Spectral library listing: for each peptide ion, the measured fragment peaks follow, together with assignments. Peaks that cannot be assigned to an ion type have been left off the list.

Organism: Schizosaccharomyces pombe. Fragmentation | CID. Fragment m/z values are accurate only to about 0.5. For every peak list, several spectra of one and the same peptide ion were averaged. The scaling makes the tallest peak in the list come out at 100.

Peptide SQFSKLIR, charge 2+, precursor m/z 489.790
188.00|6 = a(2)
197.90|6 = b(2)-18
216.00|15 = b(2)
363.10|4 = b(3)
432.10|3 = b(4)-18
433.20|1 = b(4)-18 isotope
450.20|6 = b(4)
480.50|29 = parent-18^2
529.30|19 = y(4)
530.40|2 = y(4) isotope
616.40|30 = y(5)
617.30|2 = y(5) isotope
745.40|4 = y(6)-18
763.40|100 = y(6)
764.40|9 = y(6) isotope
Confidence in the match: 0.99

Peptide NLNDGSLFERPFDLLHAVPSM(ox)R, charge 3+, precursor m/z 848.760
407.40|37 = y(7)^2
506.30|59 = y(4)
507.30|14 = y(4) isotope
520.50|50 = y(9)^2
605.30|44 = y(5)
676.40|66 = y(6)
677.40|15 = y(6) isotope
697.00|72 = y(18)^3
700.00|11 = y(12)^2
773.30|32 = y(20)^3
778.20|32 = y(13)^2
796.40|15 = y(7)-17
809.80|19 = b(14)^2
810.90|27 = y(21)^3
813.40|71 = y(7)
814.40|38 = y(7) isotope
916.00|21 = y(15)^2
926.60|26 = y(8) or b(16)-17^2
935.10|66 = b(16)^2
970.50|97 = b(17)^2
973.00|25 = y(16)^2
1020.20|100 = b(18)^2
1039.50|15 = y(9)
1044.50|64 = y(18)^2
1102.40|33 = y(19)^2
1159.30|78 = y(20)^2
1505.70|41 = b(13)
1506.60|25 = b(13) isotope
1731.80|22 = b(15)
Confidence in the match: 0.99

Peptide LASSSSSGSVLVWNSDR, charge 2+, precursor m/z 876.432
491.10|25 = y(4)
677.20|100 = y(5) or b(8)
741.00|4 = y(14)^2
776.50|32 = y(6)
845.40|14 = b(10)-18
846.40|1 = b(10)-18 isotope
889.60|8 = y(7)
976.50|6 = b(11)
988.40|7 = y(8)
1057.40|19 = b(12)-18 or y(9)-18
1075.50|27 = y(9) or b(12)
1132.40|23 = y(10)
1219.80|14 = y(11)
1261.40|5 = b(13)
1306.40|8 = y(12)
1307.60|1 = y(12) isotope
Confidence in the match: 0.99